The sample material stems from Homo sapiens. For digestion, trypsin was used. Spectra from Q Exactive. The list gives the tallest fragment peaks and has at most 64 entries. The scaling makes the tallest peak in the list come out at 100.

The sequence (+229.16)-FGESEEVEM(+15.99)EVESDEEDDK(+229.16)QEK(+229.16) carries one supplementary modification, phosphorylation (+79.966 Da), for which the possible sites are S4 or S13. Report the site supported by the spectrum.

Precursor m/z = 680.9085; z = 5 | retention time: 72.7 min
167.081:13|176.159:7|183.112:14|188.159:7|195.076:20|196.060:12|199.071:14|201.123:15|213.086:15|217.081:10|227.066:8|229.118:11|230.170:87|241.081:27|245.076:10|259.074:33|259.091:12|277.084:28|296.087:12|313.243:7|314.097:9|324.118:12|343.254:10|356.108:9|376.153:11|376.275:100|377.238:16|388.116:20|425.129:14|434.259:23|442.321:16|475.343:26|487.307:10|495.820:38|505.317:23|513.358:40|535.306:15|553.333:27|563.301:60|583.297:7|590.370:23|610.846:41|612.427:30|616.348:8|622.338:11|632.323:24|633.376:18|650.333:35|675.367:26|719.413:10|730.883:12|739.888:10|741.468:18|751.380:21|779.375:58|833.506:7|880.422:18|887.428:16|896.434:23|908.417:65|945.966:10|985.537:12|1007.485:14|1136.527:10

For b4 at 650.333, b5 at 779.375 and b6 at 908.417, S13 gives a match and placement on S4 gives none. The site of modification is S13; the peptide is (+229.16)-FGESEEVEM(+15.99)EVES(+79.97)DEEDDK(+229.16)QEK(+229.16).

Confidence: very strong, 99%
Peak labels: y1 = 376.275, y2 = 505.317, y3 = 633.376, y4++ = 495.820, y5++ = 553.333, y6++ = 610.846, y7++ = 675.367, y8++ = 739.888, b1 = 377.238, b2 = 434.259, b3 = 563.301, b4 = 650.333, b5 = 779.375, b6 = 908.417, b7 = 1007.485, b8 = 1136.527, y2-H2O = 487.307, y3-NH3 = 616.348, y8-H2O++ = 730.883, y11-H3PO4++ = 896.434, y12-H3PO4++ = 945.966, b4-H2O = 632.323, a3 = 535.306, a4 = 622.338, a5 = 751.380, a6 = 880.422, ES-H2O internal = 199.071, EV-CO internal = 201.123, ES internal = 217.081, DE-H2O internal = 227.066, EV internal = 229.118, EE-H2O internal = 241.081, DE internal = 245.076, EM(+15.99)-H2O internal = 259.074, EE internal = 259.091, EM(+15.99) internal = 277.084, VEM(+15.99) internal = 376.153, tag ion = 230.170